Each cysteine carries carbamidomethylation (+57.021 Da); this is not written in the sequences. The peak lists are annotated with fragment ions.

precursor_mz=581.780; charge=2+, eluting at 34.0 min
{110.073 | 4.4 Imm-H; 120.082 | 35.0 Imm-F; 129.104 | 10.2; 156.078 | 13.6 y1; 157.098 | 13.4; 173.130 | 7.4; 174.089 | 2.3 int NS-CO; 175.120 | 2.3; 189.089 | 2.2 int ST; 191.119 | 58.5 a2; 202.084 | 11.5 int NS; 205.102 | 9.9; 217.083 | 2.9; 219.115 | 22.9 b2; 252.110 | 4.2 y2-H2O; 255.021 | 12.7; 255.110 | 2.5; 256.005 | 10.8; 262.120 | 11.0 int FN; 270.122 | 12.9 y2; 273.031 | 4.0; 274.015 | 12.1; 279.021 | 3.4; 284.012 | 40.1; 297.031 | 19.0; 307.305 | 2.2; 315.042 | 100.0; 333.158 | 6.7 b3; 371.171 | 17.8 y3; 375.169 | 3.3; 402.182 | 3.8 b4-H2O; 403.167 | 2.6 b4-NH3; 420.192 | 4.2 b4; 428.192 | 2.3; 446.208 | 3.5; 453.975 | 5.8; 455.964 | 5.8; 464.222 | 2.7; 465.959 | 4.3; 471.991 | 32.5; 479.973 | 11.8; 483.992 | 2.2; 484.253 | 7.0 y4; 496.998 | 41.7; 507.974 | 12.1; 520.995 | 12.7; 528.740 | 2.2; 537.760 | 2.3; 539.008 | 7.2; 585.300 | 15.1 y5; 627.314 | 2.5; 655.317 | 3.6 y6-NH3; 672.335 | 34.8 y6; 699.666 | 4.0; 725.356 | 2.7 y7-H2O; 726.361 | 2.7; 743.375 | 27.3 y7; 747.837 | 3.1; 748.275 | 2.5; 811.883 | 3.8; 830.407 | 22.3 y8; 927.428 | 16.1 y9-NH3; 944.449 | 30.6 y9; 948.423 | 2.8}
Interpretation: AFNSASTLTNH
How sure: 0.99
Mods: none
Elemental formula: C49H75N15O18
Calculated mass: 1161.5415 Da
Stretches of unproven order: A1-F2

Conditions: organism=Homo sapiens. Fragmentation technique: HCD.